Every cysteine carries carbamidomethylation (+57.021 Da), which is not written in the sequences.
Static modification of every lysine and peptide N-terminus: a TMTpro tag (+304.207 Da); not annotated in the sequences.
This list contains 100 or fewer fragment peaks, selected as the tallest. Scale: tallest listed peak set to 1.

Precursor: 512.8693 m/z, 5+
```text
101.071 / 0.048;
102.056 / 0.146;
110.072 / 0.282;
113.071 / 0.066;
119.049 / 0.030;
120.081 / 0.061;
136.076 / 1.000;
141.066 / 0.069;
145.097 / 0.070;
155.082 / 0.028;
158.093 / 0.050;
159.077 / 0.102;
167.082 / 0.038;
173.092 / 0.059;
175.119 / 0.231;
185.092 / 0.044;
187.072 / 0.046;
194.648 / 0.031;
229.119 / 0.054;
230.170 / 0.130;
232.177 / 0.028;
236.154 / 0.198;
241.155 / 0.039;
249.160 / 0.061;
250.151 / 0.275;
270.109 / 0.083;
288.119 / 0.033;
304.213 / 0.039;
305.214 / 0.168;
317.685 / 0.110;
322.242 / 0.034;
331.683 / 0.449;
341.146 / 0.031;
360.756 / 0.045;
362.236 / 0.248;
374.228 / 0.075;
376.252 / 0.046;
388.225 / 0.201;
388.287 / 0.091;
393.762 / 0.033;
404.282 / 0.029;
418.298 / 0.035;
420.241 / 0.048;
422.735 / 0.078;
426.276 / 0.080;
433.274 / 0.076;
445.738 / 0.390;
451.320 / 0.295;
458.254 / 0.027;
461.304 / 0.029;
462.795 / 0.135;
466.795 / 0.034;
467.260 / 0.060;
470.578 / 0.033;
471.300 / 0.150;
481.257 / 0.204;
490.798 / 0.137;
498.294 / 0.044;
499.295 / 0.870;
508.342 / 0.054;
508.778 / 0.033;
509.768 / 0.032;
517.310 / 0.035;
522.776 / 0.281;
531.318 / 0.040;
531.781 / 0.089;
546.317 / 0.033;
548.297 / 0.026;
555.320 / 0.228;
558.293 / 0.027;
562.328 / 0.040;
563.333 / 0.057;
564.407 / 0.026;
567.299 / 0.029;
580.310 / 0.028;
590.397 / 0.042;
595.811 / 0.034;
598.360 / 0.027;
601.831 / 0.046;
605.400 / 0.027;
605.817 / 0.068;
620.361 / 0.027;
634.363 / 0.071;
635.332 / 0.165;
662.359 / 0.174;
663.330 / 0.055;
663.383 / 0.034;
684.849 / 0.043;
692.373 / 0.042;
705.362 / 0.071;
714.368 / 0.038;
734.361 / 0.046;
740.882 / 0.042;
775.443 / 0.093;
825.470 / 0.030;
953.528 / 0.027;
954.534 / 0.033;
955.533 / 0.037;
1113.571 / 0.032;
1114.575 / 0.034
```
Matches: {"GHYLN(+0.98)ATAGTCEEMIKR": 0.50, "GHYLN(+0.98)ATAGTCEEMLKR": 0.50}
The I/L forms fit the peaks equally well.
Interpreted peaks, taking the likeliest candidate:
102.056 → imm(E)
110.072 → imm(H)
136.076 → imm(Y)
141.066 → internal GT-H2O
145.097 → internal AT-CO
155.082 → internal AT-H2O
158.093 → y1-NH3
159.077 → internal GT
173.092 → internal AT
175.119 → y1
187.072 → internal N(+0.98)A
229.119 → internal LN(+0.98)
250.151 → b2²⁺
270.109 → internal N(+0.98)AT-H2O
288.119 → internal N(+0.98)AT
304.213 → y2²⁺
305.214 → tag ion
331.683 → b3²⁺
360.756 → y3²⁺
362.236 → b1
388.225 → b4²⁺
426.276 → y4²⁺
445.738 → b5²⁺
471.300 → a2
481.257 → b6²⁺
490.798 → y5²⁺
499.295 → b2
522.776 → b7-H2O²⁺
531.781 → b7²⁺
546.317 → y6-H2O²⁺
555.320 → y6²⁺
558.293 → b8-H2O²⁺
567.299 → b8²⁺
590.397 → y2-NH3
595.811 → b9²⁺
634.363 → a3
635.332 → y7²⁺
662.359 → b3
705.362 → y9-H2O²⁺
714.368 → y9²⁺
740.882 → y10-H2O²⁺
775.443 → b4

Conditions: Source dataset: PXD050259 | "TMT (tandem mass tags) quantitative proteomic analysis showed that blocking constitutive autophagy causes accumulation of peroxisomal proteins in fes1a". The sample material stems from Arabidopsis thaliana. Enzymatic digestion was performed using trypsin. Note that the data were acquired on Q Exactive HF with HCD fragmentation.